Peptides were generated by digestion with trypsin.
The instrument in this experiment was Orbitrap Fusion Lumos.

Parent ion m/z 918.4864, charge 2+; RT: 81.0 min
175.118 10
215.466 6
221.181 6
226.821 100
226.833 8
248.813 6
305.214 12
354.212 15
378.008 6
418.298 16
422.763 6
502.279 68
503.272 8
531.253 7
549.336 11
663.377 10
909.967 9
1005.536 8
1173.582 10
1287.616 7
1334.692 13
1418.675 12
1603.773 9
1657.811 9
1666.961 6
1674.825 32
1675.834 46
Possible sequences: {"(+304.21)-LMNVNELTDMPVR": "99%"}
Molecular formula: C72[13C]7H135N19[15N]2O24S2
Monoisotopic mass: 1834.9606 Da
Explained intensity: 44%
Bonds covered: 6 of 12
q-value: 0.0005
Order taken from the database: V4-E6, L7-D9, M10-V12
Labelled peaks: {"175.118": "y1", "502.279": "y4", "1173.582": "y10", "1287.616": "y11", "1418.675": "y12", "418.298": "b1", "549.336": "b2", "663.377": "b3", "1005.536": "b6", "1334.692": "b9", "354.212": "y3-NH3", "909.967": "prec-NH3++", "305.214": "whole tag"}